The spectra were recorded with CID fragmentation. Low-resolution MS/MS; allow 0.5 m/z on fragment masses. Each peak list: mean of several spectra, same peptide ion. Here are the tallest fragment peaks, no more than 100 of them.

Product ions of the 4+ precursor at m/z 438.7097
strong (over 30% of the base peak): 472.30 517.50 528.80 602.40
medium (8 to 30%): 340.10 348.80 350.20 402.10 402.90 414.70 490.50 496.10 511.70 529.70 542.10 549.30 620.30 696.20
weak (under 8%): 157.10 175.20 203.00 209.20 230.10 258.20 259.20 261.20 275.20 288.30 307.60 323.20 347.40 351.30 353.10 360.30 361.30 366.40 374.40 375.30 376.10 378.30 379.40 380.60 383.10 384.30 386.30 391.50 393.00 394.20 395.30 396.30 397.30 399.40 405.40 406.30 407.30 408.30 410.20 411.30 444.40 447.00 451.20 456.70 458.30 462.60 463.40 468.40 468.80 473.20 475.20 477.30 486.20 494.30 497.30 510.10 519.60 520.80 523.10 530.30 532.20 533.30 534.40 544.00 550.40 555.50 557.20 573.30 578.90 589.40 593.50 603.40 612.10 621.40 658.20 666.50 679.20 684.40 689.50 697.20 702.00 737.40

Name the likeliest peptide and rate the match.
SDFAQM[Oxidation]LDAHANFLR
Reliability: confident, 99%

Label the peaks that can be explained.
203.00 b2+ | 348.80 b6++ | 350.20 b3+ | 351.30 b3+ 13C | 402.10 y10+++ | 414.70 y7++ | 472.30 y8++ | 517.50 y13+++ | 528.80 y9++ | 549.30 y4+ | 550.40 y4+ 13C | 602.40 y10++ or b11++ | 620.30 y5+ | 621.40 y5+ 13C | 696.20 b6+ | 697.20 b6+ 13C

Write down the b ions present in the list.
b2, b3 and b6.

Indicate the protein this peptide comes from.
Peptidoglycan-associated lipoprotein (pal, P0A912), residues 82 to 96.